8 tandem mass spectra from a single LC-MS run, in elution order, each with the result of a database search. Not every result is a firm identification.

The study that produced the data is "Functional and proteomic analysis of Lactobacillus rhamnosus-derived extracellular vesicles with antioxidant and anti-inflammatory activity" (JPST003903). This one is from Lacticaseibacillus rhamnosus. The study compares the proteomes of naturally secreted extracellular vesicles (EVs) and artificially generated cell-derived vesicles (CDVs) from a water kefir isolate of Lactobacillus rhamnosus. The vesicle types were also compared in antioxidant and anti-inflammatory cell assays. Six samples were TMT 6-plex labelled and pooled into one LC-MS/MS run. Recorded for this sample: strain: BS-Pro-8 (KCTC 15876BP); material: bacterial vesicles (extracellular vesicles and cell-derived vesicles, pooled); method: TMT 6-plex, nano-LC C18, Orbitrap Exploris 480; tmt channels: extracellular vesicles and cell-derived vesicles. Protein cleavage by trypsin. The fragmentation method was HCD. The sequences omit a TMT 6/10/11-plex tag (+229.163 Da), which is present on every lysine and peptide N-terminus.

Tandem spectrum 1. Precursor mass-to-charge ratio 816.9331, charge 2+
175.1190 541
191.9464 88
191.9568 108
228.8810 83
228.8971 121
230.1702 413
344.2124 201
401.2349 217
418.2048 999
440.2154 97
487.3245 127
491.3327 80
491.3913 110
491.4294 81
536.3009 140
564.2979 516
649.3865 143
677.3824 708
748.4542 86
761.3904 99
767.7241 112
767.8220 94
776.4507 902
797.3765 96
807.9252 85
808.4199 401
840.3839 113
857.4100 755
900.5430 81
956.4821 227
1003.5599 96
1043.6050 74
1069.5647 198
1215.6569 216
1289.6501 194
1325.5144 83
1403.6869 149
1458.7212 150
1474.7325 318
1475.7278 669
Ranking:
1. NGYIVPGLGDAGDR (high)
Annotation:
| m/z | ion |
|---|---|
| 175.1190 | y1 |
| 418.2048 | y4 |
| 857.4100 | y9 |
| 956.4821 | y10 |
| 1069.5647 | y11 |
| 1289.6501 | y13 |
| 344.2124 | b1 |
| 401.2349 | b2 |
| 564.2979 | b3 |
| 677.3824 | b4 |
| 776.4507 | b5 |
| 1043.6050 | b8 |
| 1215.6569 | b10 |
| 840.3839 | y9-17 |
| 536.3009 | a3 |
| 649.3865 | a4 |
| 748.4542 | a5 |
| 807.9252 | precursor-18^2+ |
| 808.4199 | precursor-17^2+ |
| 440.2154 | int. PGLGD |
| 230.1702 | intact tag |

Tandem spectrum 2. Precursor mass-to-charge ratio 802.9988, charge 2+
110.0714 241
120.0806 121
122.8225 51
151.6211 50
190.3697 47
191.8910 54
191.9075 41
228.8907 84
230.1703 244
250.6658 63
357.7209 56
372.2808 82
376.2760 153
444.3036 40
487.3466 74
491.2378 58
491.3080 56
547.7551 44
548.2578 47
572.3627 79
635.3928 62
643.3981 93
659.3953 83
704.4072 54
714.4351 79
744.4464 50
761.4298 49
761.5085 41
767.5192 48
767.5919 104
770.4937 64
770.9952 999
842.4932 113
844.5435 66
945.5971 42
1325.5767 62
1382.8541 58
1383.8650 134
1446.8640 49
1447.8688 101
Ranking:
1. GIM(ox)LTGGGALLK (fairly high)
Annotation:
| m/z | ion |
|---|---|
| 376.2760 | y1 |
| 844.5435 | y7 |
| 945.5971 | y8 |
| 761.4298 | b5 |
| 770.4937 | y6-17 |
| 372.2808 | a2 |
| 770.9952 | precursor-64^2+ |
| 230.1703 | intact tag |

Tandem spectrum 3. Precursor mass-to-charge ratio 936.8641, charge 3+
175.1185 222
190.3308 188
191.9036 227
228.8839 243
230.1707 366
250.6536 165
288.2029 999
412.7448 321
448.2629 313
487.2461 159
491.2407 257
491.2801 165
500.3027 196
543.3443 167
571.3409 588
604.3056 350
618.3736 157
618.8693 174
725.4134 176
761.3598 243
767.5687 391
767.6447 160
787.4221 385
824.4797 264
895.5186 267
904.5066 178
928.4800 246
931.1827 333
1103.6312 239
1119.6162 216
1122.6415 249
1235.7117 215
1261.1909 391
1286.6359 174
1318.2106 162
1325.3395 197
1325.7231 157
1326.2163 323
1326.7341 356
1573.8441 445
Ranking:
1. GVNAPGVAINLPGITEKDSNDIR (fairly high)
Annotation:
| m/z | ion |
|---|---|
| 175.1185 | y1 |
| 288.2029 | y2 |
| 604.3056 | y5 |
| 1573.8441 | y12 |
| 787.4221 | y12^2+ |
| 1119.6162 | y19^2+ |
| 500.3027 | b3 |
| 571.3409 | b4 |
| 725.4134 | b6 |
| 824.4797 | b7 |
| 895.5186 | b8 |
| 1122.6415 | b10 |
| 1261.1909 | b21^2+ |
| 543.3443 | a4 |
| 931.1827 | precursor-17^3+ |
| 230.1707 | intact tag |

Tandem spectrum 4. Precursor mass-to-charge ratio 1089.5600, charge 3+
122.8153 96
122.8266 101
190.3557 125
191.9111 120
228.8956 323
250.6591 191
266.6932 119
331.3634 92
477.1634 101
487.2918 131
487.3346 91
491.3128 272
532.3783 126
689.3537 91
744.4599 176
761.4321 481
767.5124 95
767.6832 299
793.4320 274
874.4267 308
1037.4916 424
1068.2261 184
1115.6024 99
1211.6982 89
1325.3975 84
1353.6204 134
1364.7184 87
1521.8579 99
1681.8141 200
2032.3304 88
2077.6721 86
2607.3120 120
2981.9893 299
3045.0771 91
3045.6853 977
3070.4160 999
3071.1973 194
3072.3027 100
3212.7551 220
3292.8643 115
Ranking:
1. AGAEMANYPFATIDPNVGM(ox)VEVPDKR (low)
Annotation:
| m/z | ion |
|---|---|
| 532.3783 | y2 |
| 266.6932 | y2^2+ |
| 744.4599 | y4 |
| 793.4320 | y12^2+ |
| 1115.6024 | y18^2+ |
| 689.3537 | b5 |
| 874.4267 | b7 |
| 1037.4916 | b8 |
| 1681.8141 | b14 |
| 1211.6982 | y9-64 |
| 1521.8579 | y12-64 |
| 761.4321 | y12-64^2+ |
| 1068.2261 | precursor-64^3+ |

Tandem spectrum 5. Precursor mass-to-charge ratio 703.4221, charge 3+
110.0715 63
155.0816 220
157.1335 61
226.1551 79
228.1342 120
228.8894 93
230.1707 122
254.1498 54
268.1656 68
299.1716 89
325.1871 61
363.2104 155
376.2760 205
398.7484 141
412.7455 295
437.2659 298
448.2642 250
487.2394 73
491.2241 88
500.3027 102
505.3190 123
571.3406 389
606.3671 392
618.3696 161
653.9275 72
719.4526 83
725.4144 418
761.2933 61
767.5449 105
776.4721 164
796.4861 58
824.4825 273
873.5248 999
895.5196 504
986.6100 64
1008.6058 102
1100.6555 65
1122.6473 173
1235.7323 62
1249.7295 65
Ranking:
1. GVNAPGVAINLPGITEK (high)
Annotation:
| m/z | ion |
|---|---|
| 376.2760 | y1 |
| 505.3190 | y2 |
| 606.3671 | y3 |
| 719.4526 | y4 |
| 776.4721 | y5 |
| 873.5248 | y6 |
| 437.2659 | y6^2+ |
| 986.6100 | y7 |
| 1100.6555 | y8 |
| 500.3027 | b3 |
| 571.3406 | b4 |
| 725.4144 | b6 |
| 824.4825 | b7 |
| 895.5196 | b8 |
| 1008.6058 | b9 |
| 1122.6473 | b10 |
| 1235.7323 | b11 |
| 796.4861 | a7 |
| 155.0816 | int. PG |
| 228.1342 | int. IN |
| 254.1498 | int. PGV |
| 268.1656 | int. LPG |
| 299.1716 | int. AIN |
| 325.1871 | int. NLP |
| 230.1707 | intact tag |

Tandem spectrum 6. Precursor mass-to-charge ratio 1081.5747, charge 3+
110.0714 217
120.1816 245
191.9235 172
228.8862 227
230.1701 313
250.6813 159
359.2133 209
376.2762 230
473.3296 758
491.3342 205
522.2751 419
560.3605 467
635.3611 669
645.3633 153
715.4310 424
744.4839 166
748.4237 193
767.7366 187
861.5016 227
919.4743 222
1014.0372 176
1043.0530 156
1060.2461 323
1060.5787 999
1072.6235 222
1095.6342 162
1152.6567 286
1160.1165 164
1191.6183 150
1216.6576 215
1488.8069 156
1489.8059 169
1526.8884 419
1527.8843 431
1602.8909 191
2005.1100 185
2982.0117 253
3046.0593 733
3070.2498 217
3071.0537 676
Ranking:
1. SGINFIGMGVSGGELGALHGPSLM(ox)PGGQK (low)
Annotation:
| m/z | ion |
|---|---|
| 376.2762 | y1 |
| 715.4310 | y5 |
| 1216.6576 | y10 |
| 1191.6183 | y23^2+ |
| 919.4743 | y26^3+ |
| 748.4237 | b5 |
| 861.5016 | b6 |
| 1014.0372 | b19^2+ |
| 1095.6342 | y9-64 |
| 1152.6567 | y10-64 |
| 1060.2461 | precursor-64^3+ |
| 110.0714 | immonium H |
| 230.1701 | intact tag |
| 1060.5787 | precursor-64^3+ isotope |

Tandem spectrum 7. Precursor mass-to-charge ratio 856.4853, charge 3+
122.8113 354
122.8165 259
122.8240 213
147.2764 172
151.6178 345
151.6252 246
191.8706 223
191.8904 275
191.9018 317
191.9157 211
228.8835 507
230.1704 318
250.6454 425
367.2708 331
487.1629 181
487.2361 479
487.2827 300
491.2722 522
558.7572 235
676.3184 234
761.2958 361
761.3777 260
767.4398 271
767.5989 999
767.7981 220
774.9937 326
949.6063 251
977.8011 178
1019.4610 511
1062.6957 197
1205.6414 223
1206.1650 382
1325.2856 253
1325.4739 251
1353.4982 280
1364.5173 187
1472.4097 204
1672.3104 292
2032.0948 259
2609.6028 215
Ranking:
1. MEADLDDPYILITDKK (fairly high)
Annotation:
| m/z | ion |
|---|---|
| 367.2708 | y2^2+ |
| 949.6063 | y4 |
| 1062.6957 | y5 |
| 774.9937 | y9^2+ |
| 676.3184 | b4 |
| 1019.4610 | b7 |
| 230.1704 | intact tag |

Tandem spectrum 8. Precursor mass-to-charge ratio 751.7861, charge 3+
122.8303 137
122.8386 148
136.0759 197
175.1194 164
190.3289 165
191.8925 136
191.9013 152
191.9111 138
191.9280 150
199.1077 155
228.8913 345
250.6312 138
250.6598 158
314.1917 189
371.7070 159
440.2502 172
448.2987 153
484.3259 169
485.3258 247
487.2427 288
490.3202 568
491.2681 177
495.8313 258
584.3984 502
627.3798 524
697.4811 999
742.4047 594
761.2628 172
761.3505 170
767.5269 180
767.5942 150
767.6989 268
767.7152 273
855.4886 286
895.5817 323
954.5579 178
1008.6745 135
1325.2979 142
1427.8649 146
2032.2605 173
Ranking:
1. IVAALPTIQYVIDHGGK (high)
Annotation:
| m/z | ion |
|---|---|
| 490.3202 | y3 |
| 627.3798 | y4 |
| 314.1917 | y4^2+ |
| 742.4047 | y5 |
| 371.7070 | y5^2+ |
| 855.4886 | y6 |
| 954.5579 | y7 |
| 584.3984 | b4 |
| 697.4811 | b5 |
| 895.5817 | b7 |
| 1008.6745 | b8 |
| 199.1077 | int. PT |
| 440.2502 | int. PTIQ |
| 136.0759 | immonium Y |